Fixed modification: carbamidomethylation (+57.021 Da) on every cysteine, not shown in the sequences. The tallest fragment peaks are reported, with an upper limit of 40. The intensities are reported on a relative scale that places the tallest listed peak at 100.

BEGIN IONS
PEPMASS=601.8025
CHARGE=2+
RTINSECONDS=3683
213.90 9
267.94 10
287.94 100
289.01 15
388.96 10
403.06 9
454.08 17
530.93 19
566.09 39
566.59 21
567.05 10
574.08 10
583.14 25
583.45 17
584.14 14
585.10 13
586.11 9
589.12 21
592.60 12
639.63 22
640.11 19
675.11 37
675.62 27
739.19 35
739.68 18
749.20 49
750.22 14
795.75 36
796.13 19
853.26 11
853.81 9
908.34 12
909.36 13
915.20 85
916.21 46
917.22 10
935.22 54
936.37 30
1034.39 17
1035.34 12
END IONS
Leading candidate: APVWCSVDLR (confidence 99%)
Modifications: only the fixed ones
Chemical formula: C53H83N15O15S
Calculated monoisotopic mass: 1201.5914 Da
Precursor error: -0.8 ppm
Precursor neutral mass: 1201.590 Da
Identified fragments:
m/z 267.94: b3
m/z 287.94: y2
m/z 403.06: y3
m/z 454.08: b4
m/z 566.09: y9^2+
m/z 589.12: y5
m/z 592.60: p-H2O^2+
m/z 749.20: y6
m/z 750.22: y6 isotope
m/z 915.20: b8
m/z 916.21: b8 isotope
m/z 935.22: y7
m/z 936.37: y7 isotope
m/z 1034.39: y8
m/z 1035.34: y8 isotope

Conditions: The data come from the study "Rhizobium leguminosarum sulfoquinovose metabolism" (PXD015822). Origin (species): Rhizobium cf. leguminosarum. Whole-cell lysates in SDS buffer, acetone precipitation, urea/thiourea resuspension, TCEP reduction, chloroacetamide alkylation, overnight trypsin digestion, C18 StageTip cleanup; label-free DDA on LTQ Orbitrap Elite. Sample conditions: material: whole cell lysate; treatment: sulfoquinovose. The protein sample was treated with trypsin for digestion. Instrument = LTQ Orbitrap Elite; fragmentation = CID. Fragment m/z values are accurate only to about 0.5.